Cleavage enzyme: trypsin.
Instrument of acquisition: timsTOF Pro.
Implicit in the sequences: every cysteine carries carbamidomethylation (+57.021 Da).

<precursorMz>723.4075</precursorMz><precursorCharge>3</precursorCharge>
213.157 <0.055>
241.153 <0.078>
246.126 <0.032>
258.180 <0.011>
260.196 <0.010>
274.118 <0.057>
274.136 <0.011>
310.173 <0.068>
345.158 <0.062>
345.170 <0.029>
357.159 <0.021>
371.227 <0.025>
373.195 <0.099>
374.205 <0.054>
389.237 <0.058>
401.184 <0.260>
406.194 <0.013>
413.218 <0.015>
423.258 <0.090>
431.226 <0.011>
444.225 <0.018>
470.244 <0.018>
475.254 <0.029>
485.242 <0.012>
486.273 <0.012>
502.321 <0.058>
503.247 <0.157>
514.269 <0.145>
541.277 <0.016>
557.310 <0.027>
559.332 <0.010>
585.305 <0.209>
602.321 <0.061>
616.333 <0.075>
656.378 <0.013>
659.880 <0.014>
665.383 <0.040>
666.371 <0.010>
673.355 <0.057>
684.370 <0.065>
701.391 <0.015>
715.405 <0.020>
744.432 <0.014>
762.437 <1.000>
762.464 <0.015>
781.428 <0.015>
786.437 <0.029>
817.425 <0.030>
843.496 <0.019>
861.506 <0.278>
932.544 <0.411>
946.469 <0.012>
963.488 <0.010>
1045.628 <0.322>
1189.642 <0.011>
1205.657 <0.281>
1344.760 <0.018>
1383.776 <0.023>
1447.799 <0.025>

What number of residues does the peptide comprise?
Residue count: 19.

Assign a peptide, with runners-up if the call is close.
APAPFHKTLCLAVPYIEIK, almost certain, 99%

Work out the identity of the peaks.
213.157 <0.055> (unassigned)
241.153 <0.078> (unassigned)
246.126 <0.032> (unassigned)
258.180 <0.011> (unassigned)
260.196 <0.010> (y2)
274.118 <0.057> (unassigned)
274.136 <0.011> (unassigned)
310.173 <0.068> (unassigned)
345.158 <0.062> (internal-CLA)
345.170 <0.029> (unassigned)
357.159 <0.021> (unassigned)
371.227 <0.025> (y3-H2O)
373.195 <0.099> (unassigned)
374.205 <0.054> (internal-PYI)
389.237 <0.058> (y3)
401.184 <0.260> (unassigned)
406.194 <0.013> (internal-YIE)
413.218 <0.015> (internal-PAPF)
423.258 <0.090> (unassigned)
431.226 <0.011> (internal-AVPY)
444.225 <0.018> (internal-CLAV)
470.244 <0.018> (unassigned)
475.254 <0.029> (unassigned)
485.242 <0.012> (unassigned)
486.273 <0.012> (unassigned)
502.321 <0.058> (y4)
503.247 <0.157> (internal-PYIE)
514.269 <0.145> (unassigned)
541.277 <0.016> (unassigned)
557.310 <0.027> (unassigned)
559.332 <0.010> (unassigned)
585.305 <0.209> (unassigned)
602.321 <0.061> (unassigned)
616.333 <0.075> (internal-PYIEI)
656.378 <0.013> (unassigned)
659.880 <0.014> (y11²⁺)
665.383 <0.040> (y5)
666.371 <0.010> (unassigned)
673.355 <0.057> (unassigned)
684.370 <0.065> (unassigned)
701.391 <0.015> (y12-H2O²⁺)
715.405 <0.020> (unassigned)
744.432 <0.014> (y6-H2O)
762.437 <1.000> (y6)
762.464 <0.015> (unassigned)
781.428 <0.015> (unassigned)
786.437 <0.029> (unassigned)
817.425 <0.030> (unassigned)
843.496 <0.019> (y7-H2O)
861.506 <0.278> (y7)
932.544 <0.411> (y8)
946.469 <0.012> (unassigned)
963.488 <0.010> (unassigned)
1045.628 <0.322> (y9)
1189.642 <0.011> (unassigned)
1205.657 <0.281> (y10)
1344.760 <0.018> (unassigned)
1383.776 <0.023> (unassigned)
1447.799 <0.025> (unassigned)

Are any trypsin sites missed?
1, C-terminal to K7.

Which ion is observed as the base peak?
The ion y6 accounts for m/z 762.437: the last 6 residues (PYIEIK), charge 1+.

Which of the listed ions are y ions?
y2, y3, y4, y5, y6, y7, y8, y9, y10 and y11.